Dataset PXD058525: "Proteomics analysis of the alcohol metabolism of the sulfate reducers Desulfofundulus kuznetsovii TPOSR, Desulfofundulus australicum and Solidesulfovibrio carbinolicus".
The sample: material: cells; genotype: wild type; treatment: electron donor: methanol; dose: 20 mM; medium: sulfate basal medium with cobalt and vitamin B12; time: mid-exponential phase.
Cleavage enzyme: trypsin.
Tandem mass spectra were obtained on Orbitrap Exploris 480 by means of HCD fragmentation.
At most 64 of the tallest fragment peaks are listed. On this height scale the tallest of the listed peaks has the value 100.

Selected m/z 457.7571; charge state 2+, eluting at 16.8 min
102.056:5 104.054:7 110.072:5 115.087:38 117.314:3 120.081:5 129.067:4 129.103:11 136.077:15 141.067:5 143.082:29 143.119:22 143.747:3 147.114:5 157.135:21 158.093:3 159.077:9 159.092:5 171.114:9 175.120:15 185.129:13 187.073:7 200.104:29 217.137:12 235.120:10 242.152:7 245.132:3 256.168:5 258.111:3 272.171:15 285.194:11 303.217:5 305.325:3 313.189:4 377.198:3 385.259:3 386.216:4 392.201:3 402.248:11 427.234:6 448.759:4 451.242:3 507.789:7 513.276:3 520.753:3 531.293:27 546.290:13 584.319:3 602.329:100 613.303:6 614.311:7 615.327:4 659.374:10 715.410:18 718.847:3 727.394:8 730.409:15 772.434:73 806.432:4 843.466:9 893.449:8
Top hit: AAGLAENLR (0.99)
Chemical formula: C38H67N13O13; Theoretical neutral mass: 913.4981 Da; Intensity explained: 64%; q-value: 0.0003; From protein: diguanylate cyclase (C3Y92_01400, A0A4P6HGT9); Neutral mass: 913.500 Da; Stretches of unproven order: N7-L8
Fragment annotation:
102.056 5 immonium E
104.054 7 unassigned
110.072 5 unassigned
115.087 38 a2
117.314 3 unassigned
120.081 5 unassigned
129.067 4 internal-AG
129.103 11 unassigned
136.077 15 unassigned
141.067 5 unassigned
143.082 29 b2
143.119 22 internal-GL-28
143.747 3 unassigned
147.114 5 unassigned
157.135 21 internal-LA-28
158.093 3 y1-17
159.077 9 unassigned
159.092 5 unassigned
171.114 9 internal-GL
175.120 15 y1
185.129 13 internal-LA
187.073 7 unassigned
200.104 29 b3
217.137 12 unassigned
235.120 10 unassigned
242.152 7 internal-AGL
245.132 3 unassigned
256.168 5 unassigned
258.111 3 unassigned
272.171 15 unassigned
285.194 11 a4
303.217 5 unassigned
305.325 3 unassigned
313.189 4 b4
377.198 3 unassigned
385.259 3 unassigned
386.216 4 unassigned
392.201 3 unassigned
402.248 11 y3
427.234 6 unassigned
448.759 4 unassigned
451.242 3 unassigned
507.789 7 unassigned
513.276 3 unassigned
520.753 3 unassigned
531.293 27 y4
546.290 13 unassigned
584.319 3 y5-18
602.329 100 y5
613.303 6 unassigned
614.311 7 unassigned
615.327 4 unassigned
659.374 10 unassigned
715.410 18 y6
718.847 3 unassigned
727.394 8 unassigned
730.409 15 unassigned
772.434 73 y7
806.432 4 unassigned
843.466 9 y8
893.449 8 unassigned